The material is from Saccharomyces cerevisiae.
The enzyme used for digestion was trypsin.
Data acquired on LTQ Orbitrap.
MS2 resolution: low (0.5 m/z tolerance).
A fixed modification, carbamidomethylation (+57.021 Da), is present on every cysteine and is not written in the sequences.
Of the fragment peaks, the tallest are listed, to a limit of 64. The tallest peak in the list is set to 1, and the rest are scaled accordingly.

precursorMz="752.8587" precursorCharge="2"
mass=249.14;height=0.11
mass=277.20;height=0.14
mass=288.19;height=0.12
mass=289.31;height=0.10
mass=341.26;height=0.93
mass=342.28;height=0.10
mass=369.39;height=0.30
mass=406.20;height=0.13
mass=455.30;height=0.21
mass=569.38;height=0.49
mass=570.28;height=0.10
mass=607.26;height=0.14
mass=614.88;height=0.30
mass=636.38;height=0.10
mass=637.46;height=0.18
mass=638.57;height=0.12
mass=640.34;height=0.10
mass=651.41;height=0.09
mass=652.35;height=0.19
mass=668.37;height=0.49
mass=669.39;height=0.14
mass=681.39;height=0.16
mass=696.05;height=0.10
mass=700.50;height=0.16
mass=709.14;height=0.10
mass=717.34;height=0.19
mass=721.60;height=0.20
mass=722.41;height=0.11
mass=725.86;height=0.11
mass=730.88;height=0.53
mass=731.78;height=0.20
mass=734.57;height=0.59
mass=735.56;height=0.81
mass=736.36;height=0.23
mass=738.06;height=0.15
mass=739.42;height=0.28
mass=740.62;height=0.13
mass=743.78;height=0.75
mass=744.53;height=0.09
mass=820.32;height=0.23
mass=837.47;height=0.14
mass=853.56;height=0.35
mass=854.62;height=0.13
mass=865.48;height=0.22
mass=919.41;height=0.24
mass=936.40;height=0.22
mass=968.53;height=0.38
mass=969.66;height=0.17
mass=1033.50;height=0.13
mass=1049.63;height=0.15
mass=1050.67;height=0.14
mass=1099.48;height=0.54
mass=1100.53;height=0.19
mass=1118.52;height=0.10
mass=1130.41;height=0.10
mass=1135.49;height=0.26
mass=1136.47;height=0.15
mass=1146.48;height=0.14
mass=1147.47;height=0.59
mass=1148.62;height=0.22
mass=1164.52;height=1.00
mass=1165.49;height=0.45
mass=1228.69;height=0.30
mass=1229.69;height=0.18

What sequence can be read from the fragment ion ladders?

A neutral mass of 1503.703 Da follows from the precursor at m/z 752.8587 with charge 2+.

The y-ion series, read from the C-terminus, with a start of 19.018 (water plus a proton):
y ion 341.26: +322.24 = a stretch of undetermined residues
y ion 455.30: +114.04 = N
y ion 569.38: +114.08 = N
y ion 668.37: +98.99 = V
y ion 739.42: +71.05 = A
y ion 853.56: +114.14 = N
y ion 968.53: +114.97 = D
y ion 1099.48: +130.95 = M
y ion 1228.69: +129.21 = E
Last y -> MH+ (whole peptide): 276.02 = a gap that could be E + F, or E + M(+15.99), or L/I + Y

b fragments, read from the N-terminus, starting with one proton (1.007):
b2 277.20: +276.19 = a gap that could be E + F, or E + M(+15.99), or L/I + Y
b3 406.20: +129.00 = E
b5 652.35: +246.15 = a gap that could be D + M, or F + V, or M(+15.99) + V
b7 837.47: +185.12 = a gap that could be A + N, or G + K/Q
b8 936.40: +98.93 = V
b10 1164.52: +228.12 = a gap that could be D + L/I, or E + V, or M + P, or N + N
MH+ minus water minus the last b ion: 322.18 = a stretch of undetermined residues

Result: <gap 276.19>EMDNAVNN<gap 322.24>, incomplete where a mass is shown.

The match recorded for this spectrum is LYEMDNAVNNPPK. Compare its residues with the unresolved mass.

LY accounts for the 276.19 gap (calc. 276.147).
PPK accounts for the 322.24 gap (calc. 322.200).
Peptide mass: 1503.703 Da (calculated).

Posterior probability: 99%
Peak assignments: a2 = 249.14, b2 = 277.20, y3 = 341.26, b3 = 406.20, y4 = 455.30, y5 = 569.38, y5 isotope = 570.28, y11(2+) = 614.88, y6-NH3 = 651.41, b5 = 652.35, y6 = 668.37, y6 isotope = 669.39, y7 = 739.42, precursor-H2O(2+) = 743.78, b7-NH3 = 820.32, b7 = 837.47, y8 = 853.56, y8 isotope = 854.62, b8-NH3 = 919.41, b8 = 936.40, y9 = 968.53, y9 isotope = 969.66, b9-NH3 = 1033.50, y10 = 1099.48, y10 isotope = 1100.53, b10-H2O = 1146.48, b10-NH3 = 1147.47, b10-NH3 isotope = 1148.62, b10 = 1164.52, b10 isotope = 1165.49, y11 = 1228.69, y11 isotope = 1229.69